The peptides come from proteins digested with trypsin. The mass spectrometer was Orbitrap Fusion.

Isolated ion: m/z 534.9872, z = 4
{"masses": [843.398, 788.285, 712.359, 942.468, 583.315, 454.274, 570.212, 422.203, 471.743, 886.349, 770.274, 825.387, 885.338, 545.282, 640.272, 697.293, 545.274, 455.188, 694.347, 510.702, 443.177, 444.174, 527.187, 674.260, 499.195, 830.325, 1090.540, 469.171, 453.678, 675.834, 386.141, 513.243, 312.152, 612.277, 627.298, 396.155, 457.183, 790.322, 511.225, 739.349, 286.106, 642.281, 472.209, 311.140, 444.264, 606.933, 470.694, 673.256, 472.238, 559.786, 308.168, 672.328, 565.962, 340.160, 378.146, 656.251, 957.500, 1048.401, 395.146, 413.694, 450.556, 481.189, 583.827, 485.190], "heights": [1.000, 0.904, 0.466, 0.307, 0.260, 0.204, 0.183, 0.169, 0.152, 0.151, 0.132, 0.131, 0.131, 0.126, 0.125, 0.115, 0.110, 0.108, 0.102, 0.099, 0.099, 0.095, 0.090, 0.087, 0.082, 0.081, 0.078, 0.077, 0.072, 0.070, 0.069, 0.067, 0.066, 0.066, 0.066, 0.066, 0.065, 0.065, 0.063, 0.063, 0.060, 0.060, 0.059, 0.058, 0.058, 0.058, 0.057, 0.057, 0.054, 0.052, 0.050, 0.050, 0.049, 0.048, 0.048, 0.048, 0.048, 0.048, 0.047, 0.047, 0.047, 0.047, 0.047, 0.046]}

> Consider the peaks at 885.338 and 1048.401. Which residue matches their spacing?
Observed 163.063, residue mass 163.063, matched to tyrosine (Y).

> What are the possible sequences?
SMTHTDDPYFVMEEHLGK
Chance of being right: 99%

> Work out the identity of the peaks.
454.274 = y4 | 583.315 = y5 | 712.359 = y6 | 843.398 = y7 | 422.203 = y7++ | 942.468 = y8 | 471.743 = y8++ | 545.274 = y9++ | 450.556 = y11+++ | 457.183 = b4 | 673.256 = b6 | 788.285 = b7 | 885.338 = b8 | 443.177 = b8++ | 1048.401 = b9 | 694.347 = y6-H2O | 825.387 = y7-H2O | 413.694 = y7-NH3++ | 770.274 = b7-H2O | 308.168 = internal HLG | 311.140 = internal YF | 340.160 = internal THT | 455.188 = internal THTD | 527.187 = internal MEEH

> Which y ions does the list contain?
y4, y5, y6, y7, y8, y9 and y11.